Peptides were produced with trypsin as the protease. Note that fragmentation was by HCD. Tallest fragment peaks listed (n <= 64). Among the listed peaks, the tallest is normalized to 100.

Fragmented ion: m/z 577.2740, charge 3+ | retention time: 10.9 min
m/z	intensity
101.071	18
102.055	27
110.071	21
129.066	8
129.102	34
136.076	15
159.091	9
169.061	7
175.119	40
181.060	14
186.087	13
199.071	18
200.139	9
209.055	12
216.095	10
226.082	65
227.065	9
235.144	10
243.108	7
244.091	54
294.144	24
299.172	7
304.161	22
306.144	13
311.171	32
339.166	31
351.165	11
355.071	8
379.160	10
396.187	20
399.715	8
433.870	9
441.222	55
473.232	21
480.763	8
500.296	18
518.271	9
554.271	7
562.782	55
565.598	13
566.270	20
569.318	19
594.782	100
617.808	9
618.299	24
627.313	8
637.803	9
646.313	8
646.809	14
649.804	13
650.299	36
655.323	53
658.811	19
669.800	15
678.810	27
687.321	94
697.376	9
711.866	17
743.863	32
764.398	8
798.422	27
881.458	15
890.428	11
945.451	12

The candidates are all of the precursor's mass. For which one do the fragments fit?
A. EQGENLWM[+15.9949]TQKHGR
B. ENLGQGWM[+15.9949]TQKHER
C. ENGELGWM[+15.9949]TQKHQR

B, sequence ENLGQGWM[+15.9949]TQKHER. b and y ions with a match: 1 for A, 15 for B and 3 for C.

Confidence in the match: 99%
Assignments: imm(Q) = 101.071, a1 = 102.055, imm(H) = 110.071, imm(W) = 159.091, y1 = 175.119, int(GQ) = 186.087, a2 = 216.095, b2-H2O = 226.082, b2-NH3 = 227.065, int(GQG) = 243.108, b2 = 244.091, int(LGQ) = 299.172, y2 = 304.161, b3-H2O = 339.166, b4-H2O = 396.187, y6(2+) = 399.715, y3 = 441.222, y7(2+) = 473.232, y9-CH4SO(2+) = 562.782, y8(2+) = 566.270, y4 = 569.318, y9(2+) = 594.782, y10-H2O(2+) = 649.804, y10-NH3(2+) = 650.299, y11-CH4SO(2+) = 655.323, y10(2+) = 658.811, y11-NH3(2+) = 678.810, y11(2+) = 687.321, y5 = 697.376, y12-CH4SO(2+) = 711.866, y12(2+) = 743.863, y6 = 798.422, y7-CH4SO = 881.458, y7 = 945.451